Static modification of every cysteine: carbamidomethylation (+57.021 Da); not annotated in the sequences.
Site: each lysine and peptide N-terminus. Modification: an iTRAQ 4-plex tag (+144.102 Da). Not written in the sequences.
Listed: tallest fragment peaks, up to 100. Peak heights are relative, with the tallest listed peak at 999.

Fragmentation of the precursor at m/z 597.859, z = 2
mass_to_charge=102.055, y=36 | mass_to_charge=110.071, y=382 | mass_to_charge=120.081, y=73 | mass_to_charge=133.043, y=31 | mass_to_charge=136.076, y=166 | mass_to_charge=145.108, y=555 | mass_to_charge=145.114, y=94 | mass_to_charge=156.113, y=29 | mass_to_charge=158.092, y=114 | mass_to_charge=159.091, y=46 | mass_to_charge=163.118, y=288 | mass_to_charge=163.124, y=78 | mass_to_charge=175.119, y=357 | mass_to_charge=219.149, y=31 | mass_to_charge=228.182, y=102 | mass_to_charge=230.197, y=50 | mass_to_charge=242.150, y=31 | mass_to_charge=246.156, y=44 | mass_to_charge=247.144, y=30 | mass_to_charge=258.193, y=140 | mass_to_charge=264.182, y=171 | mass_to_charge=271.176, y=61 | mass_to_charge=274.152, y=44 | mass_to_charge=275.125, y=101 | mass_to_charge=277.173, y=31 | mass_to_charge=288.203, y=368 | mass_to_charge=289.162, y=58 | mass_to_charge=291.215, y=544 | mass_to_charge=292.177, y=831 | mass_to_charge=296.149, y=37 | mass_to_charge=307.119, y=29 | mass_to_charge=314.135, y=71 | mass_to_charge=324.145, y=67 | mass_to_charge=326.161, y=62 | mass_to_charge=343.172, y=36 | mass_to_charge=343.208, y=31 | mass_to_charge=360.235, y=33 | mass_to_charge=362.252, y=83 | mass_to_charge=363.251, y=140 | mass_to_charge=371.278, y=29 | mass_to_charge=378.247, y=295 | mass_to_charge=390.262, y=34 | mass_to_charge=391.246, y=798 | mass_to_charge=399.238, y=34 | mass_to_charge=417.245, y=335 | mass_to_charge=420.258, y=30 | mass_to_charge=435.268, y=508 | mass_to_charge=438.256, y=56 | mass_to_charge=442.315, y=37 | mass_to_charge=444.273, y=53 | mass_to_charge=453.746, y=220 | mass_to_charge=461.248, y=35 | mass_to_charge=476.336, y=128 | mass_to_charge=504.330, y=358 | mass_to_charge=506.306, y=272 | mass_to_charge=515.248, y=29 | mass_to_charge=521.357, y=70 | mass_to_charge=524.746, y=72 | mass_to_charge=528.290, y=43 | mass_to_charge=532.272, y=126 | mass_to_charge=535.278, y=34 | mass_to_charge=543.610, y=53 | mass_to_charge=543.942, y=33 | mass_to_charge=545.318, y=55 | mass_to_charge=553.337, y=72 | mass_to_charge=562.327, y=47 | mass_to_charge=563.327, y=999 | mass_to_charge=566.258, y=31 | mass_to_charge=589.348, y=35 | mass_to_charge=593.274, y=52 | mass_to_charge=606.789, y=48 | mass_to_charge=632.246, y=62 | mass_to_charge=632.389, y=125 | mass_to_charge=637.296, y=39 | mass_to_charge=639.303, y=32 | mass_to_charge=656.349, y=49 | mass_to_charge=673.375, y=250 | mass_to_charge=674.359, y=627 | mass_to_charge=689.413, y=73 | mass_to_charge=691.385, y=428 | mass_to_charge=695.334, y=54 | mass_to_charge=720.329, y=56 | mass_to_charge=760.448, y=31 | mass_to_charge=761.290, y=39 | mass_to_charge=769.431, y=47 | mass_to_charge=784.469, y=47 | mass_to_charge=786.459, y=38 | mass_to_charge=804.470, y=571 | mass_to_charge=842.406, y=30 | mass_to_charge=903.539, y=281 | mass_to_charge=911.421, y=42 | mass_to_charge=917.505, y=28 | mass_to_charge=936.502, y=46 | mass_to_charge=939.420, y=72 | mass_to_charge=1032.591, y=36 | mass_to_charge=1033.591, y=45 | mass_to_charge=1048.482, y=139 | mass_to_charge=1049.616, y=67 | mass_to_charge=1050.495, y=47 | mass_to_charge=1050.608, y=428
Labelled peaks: [(291.215, "y1"), (378.247, "y2"), (435.268, "y3"), (506.306, "y4"), (563.327, "y5"), (691.385, "y6"), (804.470, "y7"), (903.539, "y8"), (292.177, "b1"), (391.246, "b2"), (504.330, "b3"), (632.389, "b4"), (689.413, "b5"), (760.448, "b6"), (360.235, "y2-H2O"), (545.318, "y5-H2O"), (673.375, "y6-H2O"), (674.359, "y6-NH3"), (786.459, "y7-H2O"), (264.182, "a1"), (363.251, "a2"), (476.336, "a3"), (589.348, "precursor-NH3(2+)"), (242.150, "int IQ"), (120.081, "Imm-F"), (145.108, "cleaved tag")]
Candidate peptides: {"FVIQGAGSK": "99%"}
Mods: only the fixed ones | Elemental formula: C49[13C]6H91N13[15N]2O14 | Calculated monoisotopic mass: 1193.7012 Da | Intensity explained: 58% | Bond coverage: 8 of 8 | Organism: Mus musculus

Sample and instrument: The biological source of the sample is Mus musculus. Recorded for this sample: material: sperm; itraq mix: Cmtm4 knockout and wild type. Digestion: trypsin. MS used: Q Exactive.